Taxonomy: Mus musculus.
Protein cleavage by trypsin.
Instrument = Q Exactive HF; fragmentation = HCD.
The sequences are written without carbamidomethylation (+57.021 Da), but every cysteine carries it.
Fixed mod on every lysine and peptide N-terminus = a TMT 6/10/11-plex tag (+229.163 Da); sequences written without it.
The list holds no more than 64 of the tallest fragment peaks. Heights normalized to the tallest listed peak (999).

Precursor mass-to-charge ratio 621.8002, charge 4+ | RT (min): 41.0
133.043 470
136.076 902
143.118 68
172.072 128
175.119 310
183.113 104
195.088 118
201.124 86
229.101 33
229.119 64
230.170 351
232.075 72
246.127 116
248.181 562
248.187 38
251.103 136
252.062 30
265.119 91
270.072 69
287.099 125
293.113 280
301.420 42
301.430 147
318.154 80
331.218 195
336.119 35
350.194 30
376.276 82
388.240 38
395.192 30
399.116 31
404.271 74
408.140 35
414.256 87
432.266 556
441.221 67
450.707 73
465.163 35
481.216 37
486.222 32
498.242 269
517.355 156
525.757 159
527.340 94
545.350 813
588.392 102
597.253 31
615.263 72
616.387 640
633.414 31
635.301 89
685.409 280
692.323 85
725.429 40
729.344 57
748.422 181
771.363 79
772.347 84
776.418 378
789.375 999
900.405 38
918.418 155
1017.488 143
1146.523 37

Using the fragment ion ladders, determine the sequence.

For precursor m/z 621.8002 and charge 4+: neutral mass 2483.172 Da.

y ions read from the C-terminal end; the starting point is water plus a proton (19.018):
y1 175.119: +156.101 = R
y3 441.221: +266.102 = a mass that would fit E + H
y4 498.242: +57.021 = G
y5 635.301: +137.059 = H
y6 692.323: +57.022 = G
y7 789.375: +97.052 = P
y8 918.418: +129.043 = E
y9 1017.488: +99.070 = V
y10 1146.523: +129.035 = E
What is left from the last y ion to MH+: 1337.66 = a stretch that the mass alone does not identify

Start at 1.007 (a proton) and follow the b series from the N-terminus:
b1 331.218: +330.211 = T with the terminal +229.16
b2 432.266: +101.048 = T
b3 545.350: +113.084 = L/I
b4 616.387: +71.037 = A
b5 776.418: +160.031 = C(+57.02)

b 776.418 plus y 1146.523 differs from the neutral mass plus two protons by 562.25 = a stretch that the mass alone does not identify

Sequence with mass gaps: TTLAC[562.25 Da]EVEPGHG[266.102 Da]R. L stands for leucine or isoleucine, which have the same mass.

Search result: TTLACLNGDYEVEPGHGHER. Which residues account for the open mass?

The gap of 562.25 is LNGDY, calculated 562.239.
The gap of 266.102 is HE, calculated 266.102.
The peptide's calculated mass is 2483.170 Da.

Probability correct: 99%
Assigned peaks:
mz,ion
133.043,imm(C(cam))
136.076,imm(Y)
172.072,int NG
175.119,y1
195.088,int GH
201.124,int EV-CO
229.119,int EV
230.170,cleaved tag
232.075,int AC
265.119,int YE-CO
287.099,int NGD
293.113,int YE
318.154,y5++
331.218,b1
336.119,int GDY
395.192,y7++
404.271,a2
408.140,int DYE
414.256,b2-H2O
432.266,b2
441.221,y3
450.707,y8-H2O++
465.163,int GDYE
481.216,y4-NH3
486.222,int PGHGH
498.242,y4
517.355,a3
527.340,b3-H2O
545.350,b3
588.392,a4
615.263,int PGHGHE
616.387,b4
635.301,y5
692.323,y6
748.422,a5
771.363,y7-H2O
772.347,y7-NH3
776.418,b5
789.375,y7
900.405,y8-H2O
918.418,y8
1017.488,y9
1146.523,y10